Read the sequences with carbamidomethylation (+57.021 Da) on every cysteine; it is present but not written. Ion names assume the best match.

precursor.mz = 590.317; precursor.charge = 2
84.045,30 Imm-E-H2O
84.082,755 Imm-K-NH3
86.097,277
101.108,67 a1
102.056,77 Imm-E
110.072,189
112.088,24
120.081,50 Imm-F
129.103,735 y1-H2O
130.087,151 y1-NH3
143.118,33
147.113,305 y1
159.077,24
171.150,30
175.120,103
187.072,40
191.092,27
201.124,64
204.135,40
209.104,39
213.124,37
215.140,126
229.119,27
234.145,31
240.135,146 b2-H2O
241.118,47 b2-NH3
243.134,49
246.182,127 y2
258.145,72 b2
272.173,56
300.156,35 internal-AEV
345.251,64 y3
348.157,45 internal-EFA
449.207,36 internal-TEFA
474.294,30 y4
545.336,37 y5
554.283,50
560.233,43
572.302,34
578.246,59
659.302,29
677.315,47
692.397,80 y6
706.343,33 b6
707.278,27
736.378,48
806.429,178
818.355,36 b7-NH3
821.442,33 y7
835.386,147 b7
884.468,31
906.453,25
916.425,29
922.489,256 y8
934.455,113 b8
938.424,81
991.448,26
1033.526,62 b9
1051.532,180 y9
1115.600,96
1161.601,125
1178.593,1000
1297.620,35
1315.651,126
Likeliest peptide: KETEFAEVVK
Certainty: 99%
PTMs: none | Molecular formula: C53H86N12O18 | Theoretical neutral mass: 1178.6183 Da | Intensity explained: 53% | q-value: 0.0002 | Protein match: Fumarate hydratase class II (fumC, A0ABY3YZL9) | Position in protein: 171-180 | Precursor neutral mass: 1178.619 Da | Order not fixed by the main ion series: none

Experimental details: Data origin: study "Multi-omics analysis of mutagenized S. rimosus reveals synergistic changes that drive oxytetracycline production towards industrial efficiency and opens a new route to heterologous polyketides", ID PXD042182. The sample was taken from Streptomyces rimosus subsp. rimosus. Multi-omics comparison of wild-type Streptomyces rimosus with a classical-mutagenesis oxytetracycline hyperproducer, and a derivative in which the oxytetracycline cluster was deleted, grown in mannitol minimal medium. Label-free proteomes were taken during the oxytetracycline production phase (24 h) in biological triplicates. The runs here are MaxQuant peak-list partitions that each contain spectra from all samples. The sample: material: cells. Digestion was done with trypsin. These spectra were measured on Q Exactive HF. Note that fragments of known charge are reported as if singly charged.